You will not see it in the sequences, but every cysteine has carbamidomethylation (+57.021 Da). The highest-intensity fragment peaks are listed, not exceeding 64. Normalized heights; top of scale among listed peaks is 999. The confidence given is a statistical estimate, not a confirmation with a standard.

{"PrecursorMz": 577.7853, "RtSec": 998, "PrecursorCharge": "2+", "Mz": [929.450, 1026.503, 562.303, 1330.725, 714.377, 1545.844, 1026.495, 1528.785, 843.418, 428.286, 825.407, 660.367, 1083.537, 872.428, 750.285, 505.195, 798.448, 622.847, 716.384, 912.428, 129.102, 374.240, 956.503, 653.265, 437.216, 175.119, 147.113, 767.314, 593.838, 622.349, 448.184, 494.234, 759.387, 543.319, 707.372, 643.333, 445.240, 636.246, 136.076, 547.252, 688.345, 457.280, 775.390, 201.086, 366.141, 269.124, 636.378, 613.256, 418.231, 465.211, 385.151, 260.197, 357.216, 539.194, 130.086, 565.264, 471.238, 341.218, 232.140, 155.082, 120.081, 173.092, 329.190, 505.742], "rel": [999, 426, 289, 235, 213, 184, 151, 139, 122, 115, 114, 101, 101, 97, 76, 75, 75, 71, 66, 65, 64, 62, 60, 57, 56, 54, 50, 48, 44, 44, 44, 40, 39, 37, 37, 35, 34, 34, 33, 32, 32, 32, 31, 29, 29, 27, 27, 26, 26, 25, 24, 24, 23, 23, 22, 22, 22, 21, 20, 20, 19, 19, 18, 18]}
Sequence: AGPGD(-h2o)NVGMNIK - 85%
Calculated mass: 1153.5550 Da
Error: +0.9 ppm
Share of listed intensity explained: 42%
Backbone bonds with an ion: 7 of 11
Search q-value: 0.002
Precursor neutral mass: 1153.556 Da
Assigned peaks:
147.113: y1+ +K
260.197: y2+ +I
374.240: y3+ +N
562.303: y5+ +GM
872.428: y8+ +D(-h2o)NV
929.450: y9+ +G
1026.503: y10+ +P
129.102: y1-H2O+
130.086: y1-NH3+
357.216: y3-NH3+
912.428: y9-NH3+
155.082: int GP
366.141: int PGD(-h2o)N
465.211: int PGD(-h2o)NV

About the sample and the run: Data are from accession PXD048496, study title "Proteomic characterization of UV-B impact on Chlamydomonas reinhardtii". The analysed material came from Chlamydomonas reinhardtii. The sample: material: cells, membrane-enriched pellet; treatment: UV-B; time: 16 h; medium: High Salt Medium. Protease used: trypsin. Note that the instrument was Q Exactive HF.